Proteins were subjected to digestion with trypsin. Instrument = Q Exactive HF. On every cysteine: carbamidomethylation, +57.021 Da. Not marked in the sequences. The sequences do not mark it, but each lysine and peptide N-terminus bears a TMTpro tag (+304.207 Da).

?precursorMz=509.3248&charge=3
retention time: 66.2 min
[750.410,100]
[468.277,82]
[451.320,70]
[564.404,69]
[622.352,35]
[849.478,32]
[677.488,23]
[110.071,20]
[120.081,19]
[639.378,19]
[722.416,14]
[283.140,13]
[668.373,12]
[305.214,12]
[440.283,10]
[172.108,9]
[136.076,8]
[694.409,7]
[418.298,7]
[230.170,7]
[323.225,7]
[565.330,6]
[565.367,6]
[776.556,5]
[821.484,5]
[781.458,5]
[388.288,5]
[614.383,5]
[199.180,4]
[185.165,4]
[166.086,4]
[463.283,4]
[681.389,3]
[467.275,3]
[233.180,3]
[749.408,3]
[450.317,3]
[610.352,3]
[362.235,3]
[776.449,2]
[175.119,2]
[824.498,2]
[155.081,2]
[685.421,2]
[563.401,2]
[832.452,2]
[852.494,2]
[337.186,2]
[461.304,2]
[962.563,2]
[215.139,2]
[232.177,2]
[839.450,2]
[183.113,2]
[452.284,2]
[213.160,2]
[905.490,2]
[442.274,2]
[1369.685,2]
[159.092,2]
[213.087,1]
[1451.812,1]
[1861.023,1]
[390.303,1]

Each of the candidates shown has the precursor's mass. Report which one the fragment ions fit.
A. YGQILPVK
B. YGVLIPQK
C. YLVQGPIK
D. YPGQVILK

Result: D, YPGQVILK.

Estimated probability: 99%
Ions assigned: Y immonium 136.076 | int(PG) 155.081 | int(VI-CO) 185.165 | int(VI) 213.160 | int(PGQ) 283.140 | whole tag 305.214 | a1+ 440.283 | y1+ 451.320 | b1+ 468.277 | y2+ 564.404 | b2+ 565.330 | b3+ 622.352 | y3+ 677.488 | a4+ 722.416 | b4+ 750.410 | y4+ 776.556 | a5+ 821.484 | b5-NH3+ 832.452 | b5+ 849.478 | b6+ 962.563